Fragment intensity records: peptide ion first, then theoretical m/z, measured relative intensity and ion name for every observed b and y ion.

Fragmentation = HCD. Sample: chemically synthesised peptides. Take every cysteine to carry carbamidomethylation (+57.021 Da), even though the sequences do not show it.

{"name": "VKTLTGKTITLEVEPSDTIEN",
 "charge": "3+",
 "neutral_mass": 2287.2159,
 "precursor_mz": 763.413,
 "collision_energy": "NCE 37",
 "mz_array": [133.061, 228.171, 262.103, 329.218, 375.187, 415.261, 442.302, 522.327, 543.350, 578.869, 600.372, 643.390, 692.924, 728.466, 757.445, 775.347, 829.514, 907.001, 942.598, 1043.646, 1156.730, 1285.773, 1384.841, 1513.884],
 "intensity_array": [100, 42, 28, 14, 3, 3, 8, 4, 14, 7, 4, 32, 12, 14, 18, 4, 8, 3, 14, 9, 12, 19, 12, 34],
 "ion": ["y1", "b2", "y2", "b3", "y3", "b8++", "b4", "b10++", "b5", "b11++", "b6", "b12++", "b13++", "b7", "b14++", "y7", "b8", "b17++", "b9", "b10", "b11", "b12", "b13", "b14"]}

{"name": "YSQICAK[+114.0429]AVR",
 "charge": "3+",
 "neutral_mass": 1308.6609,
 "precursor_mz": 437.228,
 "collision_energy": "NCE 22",
 "mz_array": [175.119, 251.103, 274.187, 294.185, 329.703, 345.224, 379.161, 409.719, 466.261, 492.245, 518.748, 530.290, 573.806, 587.362, 652.276, 658.399, 723.313, 818.430, 931.514],
 "intensity_array": [14, 31, 15, 14, 18, 43, 14, 61, 36, 13, 13, 33, 100, 21, 6, 25, 5, 32, 16],
 "ion": ["y1", "b2", "y2", "y4++", "y5++", "y3", "b3", "y6++", "y7++", "b4", "b8++", "y8++", "y9++", "y4", "b5", "y5", "b6", "y6", "y7"]}

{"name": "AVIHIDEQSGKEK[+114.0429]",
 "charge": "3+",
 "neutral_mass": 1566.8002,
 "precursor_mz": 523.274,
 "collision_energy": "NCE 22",
 "mz_array": [171.113, 261.156, 284.197, 288.161, 325.187, 331.677, 389.708, 395.706, 421.256, 453.738, 460.228, 497.254, 517.741, 518.293, 534.340, 574.283, 575.315, 589.812, 642.813, 649.367, 654.333, 662.347, 699.355, 748.889, 778.409, 790.405, 906.468, 993.500],
 "intensity_array": [20, 7, 2, 3, 2, 23, 15, 14, 6, 64, 5, 30, 4, 15, 7, 5, 58, 3, 26, 17, 17, 100, 66, 4, 46, 5, 21, 2],
 "ion": ["b2", "y1", "b3", "y4++", "b6++", "y5++", "b7++", "y6++", "b4", "b8++", "y7++", "b9++", "y8++", "y3", "b5", "y9++", "y4", "b11++", "y10++", "b6", "b12++", "y5", "y11++", "y12++", "b7", "y6", "b8", "b9"]}

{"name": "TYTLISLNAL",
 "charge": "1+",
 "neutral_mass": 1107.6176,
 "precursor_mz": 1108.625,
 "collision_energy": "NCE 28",
 "mz_array": [366.166, 479.250, 517.298, 592.334, 630.382, 679.366, 743.466, 792.450, 977.530],
 "intensity_array": [54, 99, 27, 33, 100, 60, 24, 37, 95],
 "ion": ["b3", "b4", "y5", "b5", "y6", "b6", "y7", "b7", "b9"]}

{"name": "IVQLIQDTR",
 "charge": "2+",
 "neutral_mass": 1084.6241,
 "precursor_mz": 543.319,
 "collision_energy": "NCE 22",
 "mz_array": [175.119, 213.160, 276.167, 316.672, 341.218, 391.194, 437.243, 454.302, 486.777, 519.252, 567.386, 632.336, 695.445, 745.420, 810.472, 873.479, 972.547],
 "intensity_array": [3, 56, 9, 3, 75, 16, 100, 36, 22, 61, 19, 64, 3, 67, 2, 92, 6],
 "ion": ["y1", "b2", "y2", "y5++", "b3", "y3", "y7++", "b4", "y8++", "y4", "b5", "y5", "b6", "y6", "b7", "y7", "y8"]}

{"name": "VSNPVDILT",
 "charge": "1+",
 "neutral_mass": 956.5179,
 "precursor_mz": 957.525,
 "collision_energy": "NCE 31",
 "mz_array": [301.151, 398.203, 497.272, 612.299, 657.382, 725.383, 838.467],
 "intensity_array": [49, 74, 26, 100, 33, 61, 7],
 "ion": ["b3", "b4", "b5", "b6", "y6", "b7", "b8"]}

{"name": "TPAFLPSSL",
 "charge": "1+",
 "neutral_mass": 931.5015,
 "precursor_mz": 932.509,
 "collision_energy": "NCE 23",
 "mz_array": [270.145, 403.219, 417.213, 516.303, 530.297, 627.350, 663.371, 714.382, 734.408, 801.414, 831.461],
 "intensity_array": [2, 39, 17, 15, 100, 4, 4, 4, 2, 8, 1],
 "ion": ["b3", "y4", "b4", "y5", "b5", "b6", "y6", "b7", "y7", "b8", "y8"]}

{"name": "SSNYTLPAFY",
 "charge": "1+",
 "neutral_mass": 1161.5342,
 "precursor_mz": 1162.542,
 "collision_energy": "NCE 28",
 "mz_array": [289.114, 329.150, 400.187, 452.178, 497.239, 553.225, 610.324, 666.309, 763.362, 834.399, 981.468],
 "intensity_array": [4, 32, 3, 5, 100, 9, 15, 15, 1, 3, 3],
 "ion": ["b3", "y2", "y3", "b4", "y4", "b5", "y5", "b6", "b7", "b8", "b9"]}

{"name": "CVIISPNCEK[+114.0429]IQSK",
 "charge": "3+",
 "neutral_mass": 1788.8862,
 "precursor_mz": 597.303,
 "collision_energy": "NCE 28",
 "mz_array": [147.113, 234.145, 260.106, 362.203, 373.190, 475.287, 486.274, 503.753, 560.774, 573.307, 609.301, 652.817, 658.310, 670.359, 709.359, 714.852, 717.425, 765.901, 815.435, 846.468, 944.433, 1006.499, 1120.542, 1217.594, 1304.626],
 "intensity_array": [9, 13, 55, 10, 24, 13, 7, 6, 6, 9, 100, 87, 1, 2, 22, 1, 14, 32, 2, 11, 1, 12, 6, 10, 10],
 "ion": ["y1", "y2", "b2", "y3", "b3", "y4", "b4", "y7++", "y8++", "b5", "y9++", "y10++", "b10++", "b6", "y11++", "b11++", "y5", "y12++", "y13++", "y6", "b8", "y7", "y8", "y9", "y10"]}

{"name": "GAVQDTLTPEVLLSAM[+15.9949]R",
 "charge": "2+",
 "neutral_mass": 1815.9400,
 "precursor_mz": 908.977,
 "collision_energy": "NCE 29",
 "mz_array": [175.119, 228.134, 322.154, 356.193, 393.191, 471.220, 480.223, 516.281, 572.267, 593.308, 685.352, 706.392, 786.399, 805.460, 934.503, 1031.555, 1132.603, 1245.687, 1346.735, 1461.762, 1589.820],
 "intensity_array": [3, 20, 2, 4, 4, 6, 13, 1, 9, 8, 8, 11, 14, 4, 2, 100, 51, 16, 12, 13, 3],
 "ion": ["y1", "b3", "y2", "b4", "y3", "b5", "y4", "y9++", "b6", "y5", "b7", "y6", "b8", "y7", "y8", "y9", "y10", "y11", "y12", "y13", "y14"]}

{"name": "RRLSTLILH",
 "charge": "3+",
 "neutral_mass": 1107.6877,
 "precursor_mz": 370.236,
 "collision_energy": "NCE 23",
 "mz_array": [156.077, 364.232, 420.774, 477.316],
 "intensity_array": [85, 23, 46, 100],
 "ion": ["y1", "b6++", "b7++", "b8++"]}

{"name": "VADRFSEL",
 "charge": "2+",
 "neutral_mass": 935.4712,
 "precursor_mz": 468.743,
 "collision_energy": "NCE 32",
 "mz_array": [132.102, 171.113, 442.241, 589.309, 651.346, 676.341, 766.373, 805.384, 837.410],
 "intensity_array": [32, 14, 11, 5, 14, 21, 61, 43, 100],
 "ion": ["y1", "b2", "b4", "b5", "y5", "b6", "y6", "b7", "y7"]}

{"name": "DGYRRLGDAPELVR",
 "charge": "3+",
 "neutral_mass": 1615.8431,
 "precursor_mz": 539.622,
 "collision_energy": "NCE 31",
 "mz_array": [175.119, 307.187, 324.664, 387.271, 409.717, 467.230, 502.749, 516.314, 613.367, 615.797, 672.339, 684.404, 721.873],
 "intensity_array": [29, 26, 3, 13, 26, 100, 13, 6, 29, 23, 23, 45, 23],
 "ion": ["y1", "y5++", "b5++", "y3", "b7++", "b8++", "b9++", "y4", "y5", "b11++", "b12++", "y6", "b13++"]}